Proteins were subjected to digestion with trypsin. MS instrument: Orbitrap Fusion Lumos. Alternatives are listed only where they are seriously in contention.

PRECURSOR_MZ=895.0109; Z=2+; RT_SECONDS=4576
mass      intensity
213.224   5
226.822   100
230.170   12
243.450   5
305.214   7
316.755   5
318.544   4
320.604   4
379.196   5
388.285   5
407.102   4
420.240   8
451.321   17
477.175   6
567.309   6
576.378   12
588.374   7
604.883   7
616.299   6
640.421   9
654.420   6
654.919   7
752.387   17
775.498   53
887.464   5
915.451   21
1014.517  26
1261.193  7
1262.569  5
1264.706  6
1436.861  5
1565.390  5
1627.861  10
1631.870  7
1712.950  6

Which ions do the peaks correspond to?
y1 +K[+304.2071]: 451.321
y4 +PNL: 775.498
b1 +[+304.2071]-D: 420.240
b2 +F: 567.309
b4 +NA: 752.387
b5 +Y: 915.451
b6 +V: 1014.517
cleaved tag: 305.214

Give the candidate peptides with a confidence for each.
1. [+304.2071]-DFNAYVPNLK[+304.2071] [confident, 99%]